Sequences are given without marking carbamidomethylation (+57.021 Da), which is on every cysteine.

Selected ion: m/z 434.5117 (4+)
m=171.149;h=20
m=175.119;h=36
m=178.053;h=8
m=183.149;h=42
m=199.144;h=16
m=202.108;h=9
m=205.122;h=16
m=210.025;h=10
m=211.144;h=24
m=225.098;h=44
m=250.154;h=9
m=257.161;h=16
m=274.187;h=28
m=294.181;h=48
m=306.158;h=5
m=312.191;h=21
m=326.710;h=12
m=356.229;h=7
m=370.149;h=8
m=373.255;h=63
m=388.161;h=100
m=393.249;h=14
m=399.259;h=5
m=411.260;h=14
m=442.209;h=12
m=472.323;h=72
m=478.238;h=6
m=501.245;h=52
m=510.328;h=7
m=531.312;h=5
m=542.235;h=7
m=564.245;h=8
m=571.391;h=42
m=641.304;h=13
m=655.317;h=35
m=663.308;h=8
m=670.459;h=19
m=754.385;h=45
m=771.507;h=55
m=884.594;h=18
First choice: SHYIPGVPLTVVVVVR
ID confidence: high
Elemental formula: C82H135N21O20; Precursor error: -0.9 ppm; Share of listed intensity explained: 86%; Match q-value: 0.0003; Source protein: Complement C4 (LOC106573398, A0ABM3EVL7)
Fragment matches:
m=171.149;h=20 int VV-28
m=175.119;h=36 y1
m=178.053;h=8 ?
m=183.149;h=42 int IP-28
m=199.144;h=16 int VV
m=202.108;h=9 ?
m=205.122;h=16 ?
m=210.025;h=10 ?
m=211.144;h=24 int IP
m=225.098;h=44 b2
m=250.154;h=9 ?
m=257.161;h=16 y2-17
m=274.187;h=28 y2
m=294.181;h=48 int PLT-18
m=306.158;h=5 ?
m=312.191;h=21 int PLT
m=326.710;h=12 ?
m=356.229;h=7 y3-17
m=370.149;h=8 b3-18
m=373.255;h=63 y3
m=388.161;h=100 b3
m=393.249;h=14 ?
m=399.259;h=5 int TVVV
m=411.260;h=14 int VPLT
m=442.209;h=12 ?
m=472.323;h=72 y4
m=478.238;h=6 ?
m=501.245;h=52 b4
m=510.328;h=7 int PLTVV
m=531.312;h=5 ?
m=542.235;h=7 ?
m=564.245;h=8 ?
m=571.391;h=42 y5
m=641.304;h=13 ?
m=655.317;h=35 b6
m=663.308;h=8 ?
m=670.459;h=19 y6
m=754.385;h=45 b7
m=771.507;h=55 y7
m=884.594;h=18 y8

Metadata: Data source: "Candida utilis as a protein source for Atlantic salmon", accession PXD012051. The sample was obtained from Salmo salar. Sample conditions: material: blood plasma. Proteins were subjected to digestion with trypsin. Instrument used: Q Exactive.